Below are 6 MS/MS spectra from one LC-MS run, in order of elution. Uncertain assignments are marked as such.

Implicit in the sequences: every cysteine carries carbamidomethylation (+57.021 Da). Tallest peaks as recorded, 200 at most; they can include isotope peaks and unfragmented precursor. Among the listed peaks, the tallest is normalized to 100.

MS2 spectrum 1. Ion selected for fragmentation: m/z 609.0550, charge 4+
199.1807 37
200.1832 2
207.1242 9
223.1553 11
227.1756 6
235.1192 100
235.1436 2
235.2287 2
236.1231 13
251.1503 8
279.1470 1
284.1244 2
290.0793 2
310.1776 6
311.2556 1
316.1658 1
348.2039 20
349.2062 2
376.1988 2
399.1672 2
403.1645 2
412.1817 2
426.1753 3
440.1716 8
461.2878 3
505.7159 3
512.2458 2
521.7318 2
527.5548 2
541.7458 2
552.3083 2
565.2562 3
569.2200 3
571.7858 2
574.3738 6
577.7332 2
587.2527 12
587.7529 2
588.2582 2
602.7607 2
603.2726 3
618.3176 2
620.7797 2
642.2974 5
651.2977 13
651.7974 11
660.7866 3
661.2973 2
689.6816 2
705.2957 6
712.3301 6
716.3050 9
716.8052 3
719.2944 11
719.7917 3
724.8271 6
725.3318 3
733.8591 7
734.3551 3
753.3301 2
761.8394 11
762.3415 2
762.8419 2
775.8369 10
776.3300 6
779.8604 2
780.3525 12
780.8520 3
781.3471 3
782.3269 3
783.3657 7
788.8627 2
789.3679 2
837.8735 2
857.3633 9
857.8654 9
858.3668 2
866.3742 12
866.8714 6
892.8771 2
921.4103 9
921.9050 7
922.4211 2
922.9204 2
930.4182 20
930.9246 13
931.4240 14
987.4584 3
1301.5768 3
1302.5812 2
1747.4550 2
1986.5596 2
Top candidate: not identified
Precursor neutral mass: 2432.191 Da

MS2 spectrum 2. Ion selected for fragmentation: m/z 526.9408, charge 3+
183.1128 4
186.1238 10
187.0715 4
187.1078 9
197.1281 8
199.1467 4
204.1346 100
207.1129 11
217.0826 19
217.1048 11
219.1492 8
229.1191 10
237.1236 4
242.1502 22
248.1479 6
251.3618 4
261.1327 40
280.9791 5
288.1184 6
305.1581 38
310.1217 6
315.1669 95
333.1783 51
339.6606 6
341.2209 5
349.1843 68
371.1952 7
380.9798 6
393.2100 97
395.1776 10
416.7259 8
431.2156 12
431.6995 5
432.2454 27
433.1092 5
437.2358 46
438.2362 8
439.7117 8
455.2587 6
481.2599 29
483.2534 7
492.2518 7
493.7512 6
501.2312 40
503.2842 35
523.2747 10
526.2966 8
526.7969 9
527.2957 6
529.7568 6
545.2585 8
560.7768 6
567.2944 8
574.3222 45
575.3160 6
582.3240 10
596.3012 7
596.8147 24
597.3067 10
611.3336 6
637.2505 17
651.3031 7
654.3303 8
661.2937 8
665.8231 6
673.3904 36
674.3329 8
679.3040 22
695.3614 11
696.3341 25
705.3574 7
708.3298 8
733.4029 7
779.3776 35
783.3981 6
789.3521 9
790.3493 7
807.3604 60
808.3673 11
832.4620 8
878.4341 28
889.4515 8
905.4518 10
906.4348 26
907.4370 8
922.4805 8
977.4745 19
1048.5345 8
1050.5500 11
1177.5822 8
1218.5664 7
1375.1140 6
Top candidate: unidentified
Precursor neutral mass: 1577.801 Da

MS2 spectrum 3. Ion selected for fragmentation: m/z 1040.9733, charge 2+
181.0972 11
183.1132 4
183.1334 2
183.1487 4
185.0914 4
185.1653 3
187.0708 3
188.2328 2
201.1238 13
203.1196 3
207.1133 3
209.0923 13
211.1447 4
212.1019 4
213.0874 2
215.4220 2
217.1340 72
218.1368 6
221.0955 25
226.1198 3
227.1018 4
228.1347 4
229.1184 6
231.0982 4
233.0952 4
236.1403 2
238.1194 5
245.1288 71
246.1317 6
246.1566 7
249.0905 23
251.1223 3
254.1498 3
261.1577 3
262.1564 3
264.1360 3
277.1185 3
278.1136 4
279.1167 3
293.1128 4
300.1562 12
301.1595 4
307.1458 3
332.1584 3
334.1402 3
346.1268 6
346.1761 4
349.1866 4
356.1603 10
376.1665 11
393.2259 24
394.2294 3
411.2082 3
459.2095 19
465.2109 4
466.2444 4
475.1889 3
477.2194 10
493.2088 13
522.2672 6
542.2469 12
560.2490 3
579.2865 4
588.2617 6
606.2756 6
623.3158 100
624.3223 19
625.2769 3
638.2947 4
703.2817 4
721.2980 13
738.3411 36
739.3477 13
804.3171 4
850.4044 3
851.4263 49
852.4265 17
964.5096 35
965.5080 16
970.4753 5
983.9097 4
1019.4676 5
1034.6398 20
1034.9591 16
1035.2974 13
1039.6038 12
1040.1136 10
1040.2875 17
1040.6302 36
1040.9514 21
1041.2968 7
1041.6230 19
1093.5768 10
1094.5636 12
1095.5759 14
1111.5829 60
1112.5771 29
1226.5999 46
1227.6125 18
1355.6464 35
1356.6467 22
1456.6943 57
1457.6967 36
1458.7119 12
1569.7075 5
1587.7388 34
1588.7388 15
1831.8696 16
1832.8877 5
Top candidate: M[Oxidation]TPFMTEDFLLDTEFAR via the M+1 peak [99%]
Mods: oxidation on M1; Molecular formula: C93H138N20O30S2; Calculated mass: 2078.9329 Da; Share of listed intensity explained: 71%; Cleavages seen: 13 of 16; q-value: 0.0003; Precursor neutral mass: 2079.932 Da (M+1 peak)
Peak labels:
* 623.32 = y5
* 217.13 = internal-PF-CO
* 245.13 = internal-PF
* 1111.58 = y9
* 1456.69 = y12
* 851.43 = y7
* 1226.60 = y10
* 738.34 = y6
* 1457.70 = y12 M+1
* 1355.65 = y11
* 964.51 = y8
* 1587.74 = y13
* 1112.58 = y9 M+1
* 221.10 = a2
* 393.23 = y3
* 249.09 = b2
* 1356.65 = y11 M+1
* 624.32 = y5 M+1
* 459.21 = internal-LDTE
* 1227.61 = y10 M+1
* 852.43 = y7 M+1
* 1831.87 = y15
* 965.51 = y8 M+1
* 1588.74 = y13 M+1
* 201.12 = internal-LD-CO
* 739.35 = y6 M+1
* 493.21 = b4
* 1458.71 = y12 M+2
* 376.17 = internal-PFM
* 477.22 = internal-TPFM
* 1093.58 = y9-H2O
* 246.16 = y2
* 246.13 = internal-PF M+1
* 346.13 = internal-TED
* 229.12 = internal-LD
* 218.14 = internal-PF-CO M+1
* 522.27 = y4
* 1832.89 = y15 M+1
* 233.10 = internal-MT
* 346.18 = internal-TPF
* 231.10 = internal-TE
* 185.09 = b2-CH4SO
* 279.12 = internal-FM
* 261.16 = internal-FL
* 251.12 = internal-FM-CO
* 277.12 = internal-EF
* 394.23 = y3 M+1
* 213.09 = internal-TE-H2O

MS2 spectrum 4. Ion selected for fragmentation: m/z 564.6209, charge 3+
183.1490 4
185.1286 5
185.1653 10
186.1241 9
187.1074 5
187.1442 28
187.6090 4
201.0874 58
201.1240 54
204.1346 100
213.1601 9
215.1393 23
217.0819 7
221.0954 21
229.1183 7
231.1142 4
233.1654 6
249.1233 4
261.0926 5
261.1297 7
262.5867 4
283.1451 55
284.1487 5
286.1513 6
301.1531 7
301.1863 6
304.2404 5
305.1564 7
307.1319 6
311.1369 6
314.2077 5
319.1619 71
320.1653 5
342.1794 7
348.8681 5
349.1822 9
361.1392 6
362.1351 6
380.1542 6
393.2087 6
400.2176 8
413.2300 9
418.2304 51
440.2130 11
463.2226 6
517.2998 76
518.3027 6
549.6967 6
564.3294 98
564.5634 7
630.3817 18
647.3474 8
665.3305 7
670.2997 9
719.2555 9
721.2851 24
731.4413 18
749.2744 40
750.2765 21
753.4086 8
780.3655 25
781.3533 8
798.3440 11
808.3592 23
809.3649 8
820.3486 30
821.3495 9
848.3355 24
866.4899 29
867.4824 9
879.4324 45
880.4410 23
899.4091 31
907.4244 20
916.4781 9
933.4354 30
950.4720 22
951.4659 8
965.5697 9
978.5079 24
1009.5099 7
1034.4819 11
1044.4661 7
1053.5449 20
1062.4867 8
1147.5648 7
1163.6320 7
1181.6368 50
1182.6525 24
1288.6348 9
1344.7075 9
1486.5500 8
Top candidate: AEFYSEVLTIVVDGK plus a sodium ion in place of a proton (+21.982 Da), site not determined [90%]
Precursor neutral mass: 1690.841 Da
Peak labels:
* 204.13 = y2
* 517.30 = y5
* 319.16 = y3
* 201.09 = b2
* 283.15 = internal-FY-CO
* 418.23 = y4
* 1181.64 = y11
* 749.27 = b6
* 820.35 = a7
* 187.14 = internal-LT-CO
* 721.29 = a6
* 848.34 = b7
* 215.14 = internal-LT
* 750.28 = b6 M+1
* 731.44 = y7
* 630.38 = y6
* 1034.48 = a9
* 185.17 = internal-VL-CO
* 213.16 = internal-VL
* 1344.71 = y12
* 821.35 = a7 M+1
* 186.12 = y2-H2O
* 400.22 = y4-H2O
* 1062.49 = b9
* 301.15 = y3-H2O
* 1044.47 = b9-H2O
* 1163.63 = y11-H2O
* 518.30 = y5 M+1
* 311.14 = internal-FY
* 187.11 = y2-NH3
* 320.17 = y3 M+1
* 284.15 = internal-FY-CO M+1
* 314.21 = internal-VLT

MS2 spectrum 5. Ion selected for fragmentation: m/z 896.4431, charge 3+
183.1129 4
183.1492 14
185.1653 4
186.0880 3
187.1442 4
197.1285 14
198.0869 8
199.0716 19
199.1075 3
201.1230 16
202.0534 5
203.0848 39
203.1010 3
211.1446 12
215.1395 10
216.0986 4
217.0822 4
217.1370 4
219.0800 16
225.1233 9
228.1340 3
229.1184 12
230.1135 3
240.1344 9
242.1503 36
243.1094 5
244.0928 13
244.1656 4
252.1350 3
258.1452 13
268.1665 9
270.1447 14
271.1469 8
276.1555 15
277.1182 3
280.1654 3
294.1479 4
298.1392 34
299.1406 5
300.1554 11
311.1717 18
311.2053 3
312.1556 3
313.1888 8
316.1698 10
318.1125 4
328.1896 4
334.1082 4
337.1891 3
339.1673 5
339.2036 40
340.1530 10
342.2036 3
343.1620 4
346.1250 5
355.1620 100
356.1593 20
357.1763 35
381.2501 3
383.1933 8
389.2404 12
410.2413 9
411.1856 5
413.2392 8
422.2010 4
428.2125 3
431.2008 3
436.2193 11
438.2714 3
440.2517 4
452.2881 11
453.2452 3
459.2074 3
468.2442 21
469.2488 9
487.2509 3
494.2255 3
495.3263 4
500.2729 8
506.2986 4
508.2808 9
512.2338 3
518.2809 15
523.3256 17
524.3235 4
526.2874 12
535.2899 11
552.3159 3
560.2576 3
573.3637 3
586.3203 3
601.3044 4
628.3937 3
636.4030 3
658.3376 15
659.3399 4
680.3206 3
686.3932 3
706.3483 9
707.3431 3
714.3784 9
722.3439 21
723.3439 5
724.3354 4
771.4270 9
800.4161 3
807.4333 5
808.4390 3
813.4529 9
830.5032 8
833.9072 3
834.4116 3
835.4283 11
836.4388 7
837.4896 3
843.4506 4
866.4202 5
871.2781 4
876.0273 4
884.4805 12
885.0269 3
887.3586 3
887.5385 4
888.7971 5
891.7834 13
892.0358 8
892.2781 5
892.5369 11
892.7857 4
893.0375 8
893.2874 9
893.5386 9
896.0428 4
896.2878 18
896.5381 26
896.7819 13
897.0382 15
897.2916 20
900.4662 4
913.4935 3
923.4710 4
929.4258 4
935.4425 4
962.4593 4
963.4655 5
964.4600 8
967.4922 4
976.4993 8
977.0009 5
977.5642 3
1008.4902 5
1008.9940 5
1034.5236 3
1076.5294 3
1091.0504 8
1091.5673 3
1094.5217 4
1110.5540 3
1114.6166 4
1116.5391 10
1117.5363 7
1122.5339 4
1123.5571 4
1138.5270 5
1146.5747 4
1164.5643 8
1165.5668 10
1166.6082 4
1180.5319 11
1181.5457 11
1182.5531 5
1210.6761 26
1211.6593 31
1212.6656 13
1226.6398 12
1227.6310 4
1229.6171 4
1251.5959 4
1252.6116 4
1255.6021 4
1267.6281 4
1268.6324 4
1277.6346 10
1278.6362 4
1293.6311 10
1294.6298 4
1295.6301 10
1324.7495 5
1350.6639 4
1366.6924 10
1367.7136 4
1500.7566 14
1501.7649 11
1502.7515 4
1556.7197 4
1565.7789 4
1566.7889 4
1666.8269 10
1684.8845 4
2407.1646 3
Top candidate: AMLQDIATLTGGTVISEEIGM[Oxidation]ELEK, carrying a sodium ion in place of a proton (+21.982 Da) at an undetermined site [90%]
Precursor neutral mass: 2686.307 Da
Peak labels:
* 203.08 = b2
* 722.34 = y6
* 276.16 = y2
* 658.34 = y6-CH4SO
* 518.28 = y4
* 258.15 = y2-H2O
* 389.24 = y3
* 835.43 = y7
* 1180.53 = y10
* 1181.55 = y10 M+1
* 1293.63 = y11
* 1277.63 = b13-H2O
* 316.17 = b3
* 1116.54 = y10-CH4SO
* 1295.63 = b13
* 771.43 = y7-CH4SO
* 500.27 = y4-H2O
* 964.46 = y8
* 1117.54 = y10-CH4SO M+1
* 836.44 = y7 M+1
* 1182.55 = y10 M+2
* 723.34 = y6 M+1
* 866.42 = b8
* 659.34 = y6-CH4SO M+1
* 1267.63 = a13
* 1294.63 = y11 M+1
* 1278.64 = b13-H2O M+1
* 1268.63 = a13 M+1
* 1122.53 = y21²⁺
* 900.47 = y8-CH4SO
* 962.46 = b9-NH3

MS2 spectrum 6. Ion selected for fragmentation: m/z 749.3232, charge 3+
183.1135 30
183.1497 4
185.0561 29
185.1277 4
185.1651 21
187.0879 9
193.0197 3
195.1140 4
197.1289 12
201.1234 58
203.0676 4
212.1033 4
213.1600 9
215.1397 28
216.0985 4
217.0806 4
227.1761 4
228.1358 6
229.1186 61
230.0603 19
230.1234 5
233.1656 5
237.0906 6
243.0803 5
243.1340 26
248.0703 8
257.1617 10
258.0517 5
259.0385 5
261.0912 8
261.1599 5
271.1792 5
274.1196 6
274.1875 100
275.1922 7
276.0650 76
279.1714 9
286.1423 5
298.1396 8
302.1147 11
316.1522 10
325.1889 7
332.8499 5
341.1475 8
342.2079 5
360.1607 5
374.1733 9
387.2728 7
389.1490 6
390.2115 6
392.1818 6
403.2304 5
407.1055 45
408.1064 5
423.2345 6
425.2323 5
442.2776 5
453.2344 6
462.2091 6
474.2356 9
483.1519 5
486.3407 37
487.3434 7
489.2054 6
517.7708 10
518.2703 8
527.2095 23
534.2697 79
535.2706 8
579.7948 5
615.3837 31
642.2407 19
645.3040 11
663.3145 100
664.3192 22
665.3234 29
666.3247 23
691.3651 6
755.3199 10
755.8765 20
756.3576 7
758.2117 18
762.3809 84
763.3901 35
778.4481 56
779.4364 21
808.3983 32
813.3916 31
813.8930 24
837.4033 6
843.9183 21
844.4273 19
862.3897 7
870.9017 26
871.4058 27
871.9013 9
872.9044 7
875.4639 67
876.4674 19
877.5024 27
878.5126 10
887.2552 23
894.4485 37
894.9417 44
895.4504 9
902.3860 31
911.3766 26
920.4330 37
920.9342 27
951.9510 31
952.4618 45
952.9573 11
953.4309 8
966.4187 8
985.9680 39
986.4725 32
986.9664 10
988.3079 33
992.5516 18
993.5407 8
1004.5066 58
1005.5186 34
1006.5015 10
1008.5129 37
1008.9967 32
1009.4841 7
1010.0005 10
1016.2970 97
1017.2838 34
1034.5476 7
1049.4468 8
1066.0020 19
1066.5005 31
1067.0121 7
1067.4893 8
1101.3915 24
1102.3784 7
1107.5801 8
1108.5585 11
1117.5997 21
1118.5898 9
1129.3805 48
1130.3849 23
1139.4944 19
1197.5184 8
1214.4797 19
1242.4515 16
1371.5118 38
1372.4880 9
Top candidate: CDMVDDEELLELVEMEVR plus a sodium ion in place of a proton (+21.982 Da), site not determined [90%]
Precursor neutral mass: 2244.948 Da
Peak labels:
* 274.19 = y2
* 663.31 = y5
* 1016.30 = b8
* 762.38 = y6
* 534.27 = y4
* 276.07 = b2
* 875.46 = y7
* 229.12 = internal-VE
* 1004.51 = y8
* 201.12 = internal-VE-CO
* 1129.38 = b9
* 407.11 = b3
* 985.97 = y16²⁺
* 1371.51 = b11
* 920.43 = y15²⁺
* 763.39 = y6 M+1
* 1005.52 = y8 M+1
* 986.47 = y16²⁺ M+1
* 813.39 = y13²⁺
* 215.14 = internal-LE-CO
* 920.93 = y15²⁺ M+1
* 871.41 = y14²⁺ M+1
* 243.13 = internal-LE
* 870.90 = y14²⁺
* 813.89 = y13²⁺ M+1
* 1101.39 = a9
* 1130.38 = b9 M+1
* 664.32 = y5 M+1
* 185.17 = internal-LV-CO
* 1117.60 = y9
* 755.88 = y12²⁺
* 876.47 = y7 M+1
* 1242.45 = b10
* 645.30 = y5-H2O
* 986.97 = y16²⁺ M+2
* 257.16 = y2-NH3
* 213.16 = internal-LV
* 871.90 = y14²⁺ M+2
* 261.09 = internal-EM
* 535.27 = y4 M+1
* 248.07 = a2
* 862.39 = y14-NH3²⁺
* 275.19 = y2 M+1
* 489.21 = internal-VEME
* 243.08 = internal-EM-H2O
* 258.05 = b2-H2O
* 408.11 = b3 M+1
* 360.16 = internal-VEM
* 230.12 = internal-VE M+1
* 403.23 = y3
* 227.18 = internal-LL

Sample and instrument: Proteomics of empty E. coli prey bdelloplasts left after predation by a Bdellovibrio bacteriovorus mutant lacking the MIDAS adhesin gene bd0875. The aim was to show that predator proteins secreted during failed invasion remain in the dead prey. A single enriched sample was analysed. Conditions of this sample: organism: Escherichia coli prey with Bdellovibrio bacteriovorus predator; strain: B. bacteriovorus HD100 Δbd0875 on E. coli S17-1; material: empty bdelloplasts enriched by Percoll gradient; genotype: predator deletion of bd0875 (MIDAS adhesin). Proteins were proteolysed with trypsin. Fragmentation by HCD; spectra measured on Q Exactive.